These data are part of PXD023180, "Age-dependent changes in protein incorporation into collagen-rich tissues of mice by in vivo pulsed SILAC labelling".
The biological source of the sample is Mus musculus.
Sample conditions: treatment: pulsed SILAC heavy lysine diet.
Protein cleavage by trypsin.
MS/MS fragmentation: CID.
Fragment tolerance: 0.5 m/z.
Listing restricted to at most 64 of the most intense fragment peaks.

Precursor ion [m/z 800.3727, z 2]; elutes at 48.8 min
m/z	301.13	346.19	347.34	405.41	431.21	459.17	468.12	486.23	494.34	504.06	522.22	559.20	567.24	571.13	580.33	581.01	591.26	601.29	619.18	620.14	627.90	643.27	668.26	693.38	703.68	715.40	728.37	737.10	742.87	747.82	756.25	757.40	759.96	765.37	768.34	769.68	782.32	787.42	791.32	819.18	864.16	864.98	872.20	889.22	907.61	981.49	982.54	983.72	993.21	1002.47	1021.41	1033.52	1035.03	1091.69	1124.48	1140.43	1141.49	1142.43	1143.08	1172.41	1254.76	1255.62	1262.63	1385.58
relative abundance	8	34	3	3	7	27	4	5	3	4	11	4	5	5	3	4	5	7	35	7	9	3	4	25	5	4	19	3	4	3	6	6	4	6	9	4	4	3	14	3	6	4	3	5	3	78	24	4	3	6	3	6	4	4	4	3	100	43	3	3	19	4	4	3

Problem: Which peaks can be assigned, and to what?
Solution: b(3) (346.19), a(4) (431.21), b(4) (459.17), y(4) (468.12), a(5) (591.26), b(5)-H2O (601.29), b(5) (619.18), b(5) M+1 (620.14), y(11)++ (627.90), y(6) (668.26), y(12)++ (693.38), y(13)++ (742.87), p-H2O++ (791.32), y(9) (981.49), y(9) M+1 (982.54), y(10)-NH3 (1124.48), y(10) (1141.49), y(10) M+1 (1142.43), y(11) (1254.76), y(11) M+1 (1255.62), y(12) (1385.58)

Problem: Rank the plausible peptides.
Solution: DVMIC[+57.0215]PDTSLEDAK[+6.0201] - 99%

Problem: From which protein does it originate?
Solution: Parkinson disease protein 7 homolog (Park7, Q99LX0), residues 49 to 62.

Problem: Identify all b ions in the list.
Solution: b3, b4 and b5.

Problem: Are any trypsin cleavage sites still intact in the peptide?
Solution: No missed sites.

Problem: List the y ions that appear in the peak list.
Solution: y4, y6, y9, y10, y11, y12 and y13.